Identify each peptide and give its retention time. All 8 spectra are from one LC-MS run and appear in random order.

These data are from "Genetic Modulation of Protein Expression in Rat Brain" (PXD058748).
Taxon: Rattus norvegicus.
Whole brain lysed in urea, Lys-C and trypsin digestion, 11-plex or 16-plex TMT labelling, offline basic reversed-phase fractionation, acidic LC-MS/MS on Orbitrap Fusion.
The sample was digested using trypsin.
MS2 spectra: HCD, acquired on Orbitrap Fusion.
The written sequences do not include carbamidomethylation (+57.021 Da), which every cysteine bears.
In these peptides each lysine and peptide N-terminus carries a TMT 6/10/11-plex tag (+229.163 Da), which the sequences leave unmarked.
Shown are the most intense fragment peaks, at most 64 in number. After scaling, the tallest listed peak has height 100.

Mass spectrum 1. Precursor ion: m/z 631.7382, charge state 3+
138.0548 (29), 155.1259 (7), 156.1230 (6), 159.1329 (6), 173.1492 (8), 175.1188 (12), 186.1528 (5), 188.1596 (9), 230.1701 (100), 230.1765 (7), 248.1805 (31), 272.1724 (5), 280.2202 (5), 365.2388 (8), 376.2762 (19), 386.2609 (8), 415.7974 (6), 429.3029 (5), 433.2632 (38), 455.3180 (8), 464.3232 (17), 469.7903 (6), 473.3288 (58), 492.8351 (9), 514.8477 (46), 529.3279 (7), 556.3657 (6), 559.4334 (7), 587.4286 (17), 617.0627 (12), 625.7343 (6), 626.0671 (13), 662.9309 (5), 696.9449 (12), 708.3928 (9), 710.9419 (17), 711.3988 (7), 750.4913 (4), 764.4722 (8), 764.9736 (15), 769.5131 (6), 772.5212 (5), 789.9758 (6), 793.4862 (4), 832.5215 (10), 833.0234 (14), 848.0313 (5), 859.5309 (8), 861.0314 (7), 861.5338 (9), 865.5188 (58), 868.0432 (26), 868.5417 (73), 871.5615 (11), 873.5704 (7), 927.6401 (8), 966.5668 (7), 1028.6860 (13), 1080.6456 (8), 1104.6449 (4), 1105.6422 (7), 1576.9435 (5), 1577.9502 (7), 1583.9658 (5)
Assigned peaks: 230.1701 -> cleaved tag | 865.5188 -> b3 | 473.3288 -> y2 | 514.8477 -> y5²⁺ | 433.2632 -> b3²⁺ | 376.2762 -> y1 | 464.3232 -> y4²⁺ | 710.9419 -> b6²⁺ | 587.4286 -> b1 | 1028.6860 -> y5 | 626.0671 -> p-NH3³⁺ | 455.3180 -> y2-H2O | 927.6401 -> y4 | 559.4334 -> a1 | 966.5668 -> b4 | 625.7343 -> p-H2O³⁺ | 556.3657 -> internal TPK | 415.7974 -> y3²⁺ | 750.4913 -> b2
Putative peptide: KYDTPKPK [confident]
RT: 16.9 min

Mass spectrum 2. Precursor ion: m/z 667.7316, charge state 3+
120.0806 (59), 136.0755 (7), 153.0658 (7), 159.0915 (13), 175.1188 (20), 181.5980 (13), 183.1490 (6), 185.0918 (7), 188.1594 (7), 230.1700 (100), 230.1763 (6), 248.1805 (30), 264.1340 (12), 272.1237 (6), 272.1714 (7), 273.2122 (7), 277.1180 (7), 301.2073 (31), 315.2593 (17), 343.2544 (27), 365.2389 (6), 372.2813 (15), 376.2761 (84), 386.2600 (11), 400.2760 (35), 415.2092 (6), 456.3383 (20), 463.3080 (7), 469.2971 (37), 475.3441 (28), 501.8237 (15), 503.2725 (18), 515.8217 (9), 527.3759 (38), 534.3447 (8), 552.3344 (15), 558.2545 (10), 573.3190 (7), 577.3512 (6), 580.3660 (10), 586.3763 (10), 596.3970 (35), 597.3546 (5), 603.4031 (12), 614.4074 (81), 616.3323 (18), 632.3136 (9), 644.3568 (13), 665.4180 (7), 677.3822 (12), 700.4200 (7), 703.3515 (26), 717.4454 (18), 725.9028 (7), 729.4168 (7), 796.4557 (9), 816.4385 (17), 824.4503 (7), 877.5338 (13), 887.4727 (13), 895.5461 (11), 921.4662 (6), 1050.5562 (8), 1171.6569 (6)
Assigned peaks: 230.1700 -> cleaved tag | 376.2761 -> y1 | 614.4074 -> b4 | 120.0806 -> immonium F | 527.3759 -> b3 | 596.3970 -> b4-H2O | 475.3441 -> y2 | 343.2544 -> b1 | 456.3383 -> b2 | 717.4454 -> y4 | 315.2593 -> a1 | 877.5338 -> b7-H2O | 603.4031 -> y3 | 895.5461 -> b7 | 558.2545 -> internal PPSFE | 586.3763 -> y3-NH3 | 185.0918 -> internal SP | 277.1180 -> internal FE | 700.4200 -> y4-NH3 | 1171.6569 -> b9
Putative peptide: ILASPPSFELNQVK [confident]
RT: 48.9 min

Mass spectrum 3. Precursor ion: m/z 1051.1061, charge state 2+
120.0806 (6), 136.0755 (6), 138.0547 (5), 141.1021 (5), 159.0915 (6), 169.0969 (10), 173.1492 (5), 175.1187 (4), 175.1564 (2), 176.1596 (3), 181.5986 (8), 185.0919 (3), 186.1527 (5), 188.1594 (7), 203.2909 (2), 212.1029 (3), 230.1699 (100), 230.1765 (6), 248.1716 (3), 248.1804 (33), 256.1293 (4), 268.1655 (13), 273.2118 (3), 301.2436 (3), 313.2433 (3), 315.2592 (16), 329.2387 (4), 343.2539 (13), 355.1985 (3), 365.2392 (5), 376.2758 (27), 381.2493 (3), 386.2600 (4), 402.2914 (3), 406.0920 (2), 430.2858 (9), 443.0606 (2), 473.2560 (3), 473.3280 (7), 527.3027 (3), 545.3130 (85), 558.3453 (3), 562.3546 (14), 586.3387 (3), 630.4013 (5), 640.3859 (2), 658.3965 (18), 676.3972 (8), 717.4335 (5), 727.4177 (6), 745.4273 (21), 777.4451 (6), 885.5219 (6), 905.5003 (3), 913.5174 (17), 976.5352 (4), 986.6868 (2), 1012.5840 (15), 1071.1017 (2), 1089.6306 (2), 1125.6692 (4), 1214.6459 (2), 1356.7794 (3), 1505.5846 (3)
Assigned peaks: 230.1699 -> cleaved tag | 545.3130 -> b3 | 376.2758 -> y1 | 745.4273 -> b5 | 658.3965 -> b4 | 913.5174 -> b7 | 315.2592 -> a1 | 1012.5840 -> b8 | 562.3546 -> y2 | 343.2539 -> b1 | 268.1655 -> internal PAV | 169.0969 -> internal PA | 430.2858 -> b2 | 676.3972 -> y3 | 727.4177 -> b5-H2O | 159.0915 -> immonium W | 777.4451 -> y4 | 885.5219 -> a7 | 717.4335 -> a5 | 630.4013 -> a4 | 141.1021 -> internal PA-CO | 256.1293 -> internal SPA | 976.5352 -> y6 | 1125.6692 -> b9 | 586.3387 -> y8-NH3²⁺ | 905.5003 -> y5 | 185.0919 -> internal SP | 402.2914 -> a2 | 1356.7794 -> y10 | 381.2493 -> internal PAVI | 355.1985 -> internal SPAV | 527.3027 -> b3-H2O | 640.3859 -> b4-H2O | 1089.6306 -> y7
Putative peptide: LSDLSPAVIAQTNWK [confident]
RT: 52.8 min

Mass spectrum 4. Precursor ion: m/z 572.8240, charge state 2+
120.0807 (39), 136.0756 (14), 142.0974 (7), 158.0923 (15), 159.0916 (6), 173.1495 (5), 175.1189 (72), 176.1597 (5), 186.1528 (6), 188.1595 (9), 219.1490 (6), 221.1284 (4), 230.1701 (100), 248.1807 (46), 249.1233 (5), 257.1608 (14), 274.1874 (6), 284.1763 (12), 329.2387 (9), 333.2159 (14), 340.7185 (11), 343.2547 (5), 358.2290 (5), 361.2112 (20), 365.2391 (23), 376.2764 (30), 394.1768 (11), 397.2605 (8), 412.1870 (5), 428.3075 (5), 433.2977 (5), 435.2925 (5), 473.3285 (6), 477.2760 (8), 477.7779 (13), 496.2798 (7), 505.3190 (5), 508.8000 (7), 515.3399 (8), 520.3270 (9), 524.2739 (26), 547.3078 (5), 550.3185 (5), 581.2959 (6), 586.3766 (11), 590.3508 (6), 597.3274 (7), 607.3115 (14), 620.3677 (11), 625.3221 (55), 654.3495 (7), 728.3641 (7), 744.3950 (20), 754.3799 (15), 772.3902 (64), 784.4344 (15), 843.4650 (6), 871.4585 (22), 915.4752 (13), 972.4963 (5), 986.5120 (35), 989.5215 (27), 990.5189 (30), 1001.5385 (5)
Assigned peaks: 230.1701 -> cleaved tag | 175.1189 -> y1 | 772.3902 -> b4 | 625.3221 -> b3 | 120.0807 -> immonium F | 524.2739 -> b2 | 871.4585 -> b5 | 361.2112 -> b1 | 744.3950 -> a4 | 784.4344 -> y6 | 754.3799 -> b4-H2O | 158.0923 -> y1-NH3 | 607.3115 -> b3-H2O | 257.1608 -> y2-NH3 | 136.0756 -> immonium Y | 333.2159 -> a1 | 394.1768 -> internal YTF-H2O | 520.3270 -> y4 | 496.2798 -> a2 | 597.3274 -> a3 | 843.4650 -> a5 | 274.1874 -> y2 | 412.1870 -> internal YTF | 249.1233 -> internal TF | 221.1284 -> internal TF-CO
Putative peptide: MYTFVVR [confident]
RT: 36.5 min

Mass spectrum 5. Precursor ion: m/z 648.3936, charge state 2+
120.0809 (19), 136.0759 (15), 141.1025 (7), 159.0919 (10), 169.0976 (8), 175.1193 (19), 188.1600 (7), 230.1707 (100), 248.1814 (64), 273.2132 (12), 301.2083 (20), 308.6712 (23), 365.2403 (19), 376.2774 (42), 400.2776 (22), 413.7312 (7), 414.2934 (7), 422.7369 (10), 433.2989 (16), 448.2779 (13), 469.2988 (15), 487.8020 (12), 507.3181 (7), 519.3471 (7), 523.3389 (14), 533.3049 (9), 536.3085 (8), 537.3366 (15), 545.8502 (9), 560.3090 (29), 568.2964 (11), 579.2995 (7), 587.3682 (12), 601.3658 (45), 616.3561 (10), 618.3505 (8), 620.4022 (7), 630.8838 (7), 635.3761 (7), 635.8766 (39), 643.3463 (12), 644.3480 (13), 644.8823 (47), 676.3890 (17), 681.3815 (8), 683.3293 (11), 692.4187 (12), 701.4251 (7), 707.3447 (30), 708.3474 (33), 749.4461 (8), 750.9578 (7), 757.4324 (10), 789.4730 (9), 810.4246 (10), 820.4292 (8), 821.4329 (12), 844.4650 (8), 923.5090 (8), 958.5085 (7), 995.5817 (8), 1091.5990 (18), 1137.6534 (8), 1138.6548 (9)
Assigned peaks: 230.1707 -> cleaved tag | 376.2774 -> y1 | 301.2083 -> b1 | 120.0809 -> immonium F | 676.3890 -> b4 | 448.2779 -> b2 | 273.2132 -> a1 | 789.4730 -> b5 | 995.5817 -> y6 | 749.4461 -> y4 | 507.3181 -> y2 | 620.4022 -> y3 | 519.3471 -> a3
Putative peptide: AFVELMK [confident]
RT: 43.5 min

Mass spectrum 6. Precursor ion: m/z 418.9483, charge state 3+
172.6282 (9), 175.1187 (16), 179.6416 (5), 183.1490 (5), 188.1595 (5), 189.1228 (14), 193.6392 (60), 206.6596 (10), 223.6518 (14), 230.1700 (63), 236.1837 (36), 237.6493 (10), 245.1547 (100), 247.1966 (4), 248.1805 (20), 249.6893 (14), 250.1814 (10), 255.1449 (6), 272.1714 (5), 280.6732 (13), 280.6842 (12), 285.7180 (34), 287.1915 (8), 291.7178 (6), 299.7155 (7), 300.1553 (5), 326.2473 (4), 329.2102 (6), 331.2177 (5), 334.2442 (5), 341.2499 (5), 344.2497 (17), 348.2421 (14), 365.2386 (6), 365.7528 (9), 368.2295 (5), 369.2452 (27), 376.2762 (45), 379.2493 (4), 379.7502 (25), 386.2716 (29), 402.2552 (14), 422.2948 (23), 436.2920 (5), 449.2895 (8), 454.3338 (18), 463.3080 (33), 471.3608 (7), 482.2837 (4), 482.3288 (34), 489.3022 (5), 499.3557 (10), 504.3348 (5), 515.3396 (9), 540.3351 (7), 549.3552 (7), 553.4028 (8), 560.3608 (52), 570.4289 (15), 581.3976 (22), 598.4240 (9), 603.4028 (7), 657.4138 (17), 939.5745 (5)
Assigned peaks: 230.1700 -> cleaved tag | 193.6392 -> b1²⁺ | 560.3608 -> y3 | 376.2762 -> y1 | 482.3288 -> b2-NH3 | 463.3080 -> y2 | 386.2716 -> b1 | 581.3976 -> b3-NH3 | 657.4138 -> y4 | 570.4289 -> a3 | 348.2421 -> b4²⁺ | 280.6842 -> y3²⁺ | 250.1814 -> b2²⁺ | 499.3557 -> b2 | 598.4240 -> b3 | 471.3608 -> a2 | 299.7155 -> b3²⁺ | 329.2102 -> y4²⁺ | 272.1714 -> y3-NH3²⁺
Putative peptide: RLVPPSK [confident]
RT: 18.3 min

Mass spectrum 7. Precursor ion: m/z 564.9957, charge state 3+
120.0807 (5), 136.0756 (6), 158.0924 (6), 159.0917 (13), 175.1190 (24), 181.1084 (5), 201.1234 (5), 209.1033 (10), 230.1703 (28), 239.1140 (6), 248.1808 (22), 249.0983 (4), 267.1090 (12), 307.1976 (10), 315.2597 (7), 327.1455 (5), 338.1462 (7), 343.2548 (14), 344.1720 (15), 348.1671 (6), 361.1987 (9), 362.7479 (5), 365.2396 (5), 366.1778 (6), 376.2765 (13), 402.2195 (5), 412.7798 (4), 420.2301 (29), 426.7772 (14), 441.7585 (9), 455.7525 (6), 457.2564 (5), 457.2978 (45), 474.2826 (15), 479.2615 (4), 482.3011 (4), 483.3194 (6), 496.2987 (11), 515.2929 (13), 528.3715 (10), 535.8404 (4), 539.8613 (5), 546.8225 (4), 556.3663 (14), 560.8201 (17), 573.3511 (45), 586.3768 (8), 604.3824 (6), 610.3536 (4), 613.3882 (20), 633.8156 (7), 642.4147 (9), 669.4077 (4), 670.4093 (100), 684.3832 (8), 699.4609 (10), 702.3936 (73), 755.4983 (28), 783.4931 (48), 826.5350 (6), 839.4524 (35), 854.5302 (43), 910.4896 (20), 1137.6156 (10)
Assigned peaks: 670.4093 -> b5 | 702.3936 -> y5 | 783.4931 -> b6 | 573.3511 -> y4 | 457.2978 -> b2 | 854.5302 -> b7 | 839.4524 -> y6 | 420.2301 -> y6²⁺ | 230.1703 -> cleaved tag | 755.4983 -> a6 | 175.1190 -> y1 | 613.3882 -> b4 | 910.4896 -> y7 | 560.8201 -> b9²⁺ | 344.1720 -> y2-NH3 | 474.2826 -> y3 | 343.2548 -> b1 | 556.3663 -> b3 | 159.0917 -> immonium W | 267.1090 -> internal HE | 496.2987 -> b8²⁺ | 1137.6156 -> y10 | 528.3715 -> a3 | 209.1033 -> internal AH | 642.4147 -> a5 | 361.1987 -> y2 | 684.3832 -> y5-H2O | 338.1462 -> internal AHE | 315.2597 -> a1 | 239.1140 -> internal HE-CO | 826.5350 -> a7 | 348.1671 -> internal HEV-H2O | 455.7525 -> y7²⁺ | 158.0924 -> y1-NH3 | 366.1778 -> internal HEV | 457.2564 -> y3-NH3 | 181.1084 -> internal AH-CO | 249.0983 -> internal HE-H2O | 479.2615 -> internal HEVL | 610.3536 -> b10²⁺
Putative peptide: LNVGGLAHEVLWR [confident]
RT: 48.0 min

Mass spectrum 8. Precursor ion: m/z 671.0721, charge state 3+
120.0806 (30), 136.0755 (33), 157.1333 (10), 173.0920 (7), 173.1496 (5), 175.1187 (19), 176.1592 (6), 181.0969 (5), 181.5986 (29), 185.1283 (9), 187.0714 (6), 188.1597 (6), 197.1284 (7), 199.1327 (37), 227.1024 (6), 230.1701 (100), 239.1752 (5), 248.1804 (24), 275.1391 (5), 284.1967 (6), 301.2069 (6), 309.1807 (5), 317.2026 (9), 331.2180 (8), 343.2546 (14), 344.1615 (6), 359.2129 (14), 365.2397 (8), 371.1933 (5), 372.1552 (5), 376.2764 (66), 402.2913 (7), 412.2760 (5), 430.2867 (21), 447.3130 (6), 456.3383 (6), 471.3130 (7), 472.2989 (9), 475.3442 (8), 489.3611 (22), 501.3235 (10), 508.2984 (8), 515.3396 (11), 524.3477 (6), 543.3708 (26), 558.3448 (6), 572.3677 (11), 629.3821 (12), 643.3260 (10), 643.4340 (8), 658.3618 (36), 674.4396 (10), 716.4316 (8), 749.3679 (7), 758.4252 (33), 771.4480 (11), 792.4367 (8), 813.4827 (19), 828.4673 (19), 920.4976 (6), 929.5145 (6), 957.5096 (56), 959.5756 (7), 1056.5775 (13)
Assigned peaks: 230.1701 -> cleaved tag | 758.4252 -> b5 | 430.2867 -> b2 | 813.4827 -> y7 | 175.1187 -> y1 | 629.3821 -> b4 | 501.3235 -> b3 | 331.2180 -> b1 | 716.4316 -> y6 | 402.2913 -> a2 | 412.2760 -> b2-H2O
Putative peptide: TVAQELLTLPSLVELR [confident]
RT: 64.3 min